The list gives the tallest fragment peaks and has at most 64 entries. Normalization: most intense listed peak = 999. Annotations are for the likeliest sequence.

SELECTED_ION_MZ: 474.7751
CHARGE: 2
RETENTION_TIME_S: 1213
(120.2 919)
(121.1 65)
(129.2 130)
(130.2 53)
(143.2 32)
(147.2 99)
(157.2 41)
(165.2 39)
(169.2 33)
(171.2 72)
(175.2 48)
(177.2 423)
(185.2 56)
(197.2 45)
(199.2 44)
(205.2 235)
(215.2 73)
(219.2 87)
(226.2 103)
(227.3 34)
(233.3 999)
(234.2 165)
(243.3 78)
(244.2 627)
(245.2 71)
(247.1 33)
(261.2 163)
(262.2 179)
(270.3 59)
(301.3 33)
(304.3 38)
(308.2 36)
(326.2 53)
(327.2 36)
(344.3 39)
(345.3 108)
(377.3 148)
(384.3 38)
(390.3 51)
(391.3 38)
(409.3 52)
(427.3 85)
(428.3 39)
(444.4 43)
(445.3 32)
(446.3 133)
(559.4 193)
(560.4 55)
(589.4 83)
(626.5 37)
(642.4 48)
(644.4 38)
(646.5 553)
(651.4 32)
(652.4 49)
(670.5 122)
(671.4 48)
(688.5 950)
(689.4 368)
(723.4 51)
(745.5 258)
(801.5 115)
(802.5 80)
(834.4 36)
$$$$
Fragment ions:
* 129.2 = y1-18
* 147.2 = y1
* 226.2 = y2-18
* 233.3 = a2
* 243.3 = b2-18
* 244.2 = y2
* 261.2 = b2
* 345.3 = y3
* 390.3 = b3
* 446.3 = y4
* 559.4 = y5
* 560.4 = y5 13C
* 670.5 = y6-18
* 688.5 = y6
* 689.4 = y6 13C
* 801.5 = y7
Likeliest peptide: FIEITTPK (0.99)
PTMs: none
Calculated monoisotopic mass: 947.5328 Da
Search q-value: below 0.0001
From protein: Aspartate--tRNA ligase (aspS, A9A4I4)
Location: 153-160
Protein's organism: Nitrosopumilus maritimus
Measured neutral mass: 947.536 Da

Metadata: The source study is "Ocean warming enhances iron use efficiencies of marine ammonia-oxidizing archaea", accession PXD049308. This sample is of Nitrosopumilus maritimus SCM1 origin. The sample: strain: SCM1; material: whole cells; medium: trace metal clean medium with 1 mM ammonia. Enzyme used for proteolysis: trypsin. The instrument used was Orbitrap Fusion. Fragment m/z values are accurate only to about 0.5.